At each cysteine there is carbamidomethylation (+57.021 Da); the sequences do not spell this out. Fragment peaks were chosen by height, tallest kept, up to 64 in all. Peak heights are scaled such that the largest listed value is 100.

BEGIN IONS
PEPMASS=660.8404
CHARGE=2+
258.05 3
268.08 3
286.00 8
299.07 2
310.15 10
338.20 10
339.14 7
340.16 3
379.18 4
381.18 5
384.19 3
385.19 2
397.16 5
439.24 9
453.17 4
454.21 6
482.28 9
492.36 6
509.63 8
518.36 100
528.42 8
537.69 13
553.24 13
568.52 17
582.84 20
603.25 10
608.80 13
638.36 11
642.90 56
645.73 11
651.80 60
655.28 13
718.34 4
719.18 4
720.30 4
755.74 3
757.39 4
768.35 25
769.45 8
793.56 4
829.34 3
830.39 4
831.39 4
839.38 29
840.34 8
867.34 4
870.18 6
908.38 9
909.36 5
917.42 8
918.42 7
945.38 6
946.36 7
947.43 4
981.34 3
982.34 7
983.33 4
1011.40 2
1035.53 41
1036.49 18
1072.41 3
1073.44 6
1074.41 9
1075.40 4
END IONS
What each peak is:
| m/z | ion |
|---|---|
| 310.15 | y2 |
| 439.24 | y3 |
| 655.28 | y5 |
| 768.35 | y6 |
| 839.38 | y7 |
| 1035.53 | y9 |
| 518.36 | y9^2+ |
| 582.84 | y10^2+ |
| 286.00 | b3 |
| 482.28 | b5 |
| 553.24 | b6 |
| 1011.40 | b10 |
| 268.08 | b3-H2O |
| 258.05 | a3 |
| 454.21 | a5 |
| 638.36 | a7 or y5-NH3 |
| 651.80 | prec-H2O^2+ |
| 769.45 | y6 isotope |
| 840.34 | y7 isotope |
| 1036.49 | y9 isotope |
Proposed sequence: VGEPVALSEEER[+6.0201]
Match confidence: 99%
Molecular formula: C49[13C]6H91N15O22 | Monoisotopic mass: 1319.6664 Da | Share of listed intensity explained: 56% | Protein match: Splicing factor 3B subunit 2 (SF3B2, Q13435) | Order taken from the database: V1-G2, P4-V5, S8-E9, E11-R12

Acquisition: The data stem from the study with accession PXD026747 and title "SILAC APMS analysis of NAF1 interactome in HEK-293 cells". Origin (species): Homo sapiens. Sample details: strain: Flp-In T-REx 293; material: cells; time: 3 h induction. Digestion was done with trypsin. For these measurements the instrument was LTQ Orbitrap Elite. Expect fragment mass errors of up to 0.5 m/z.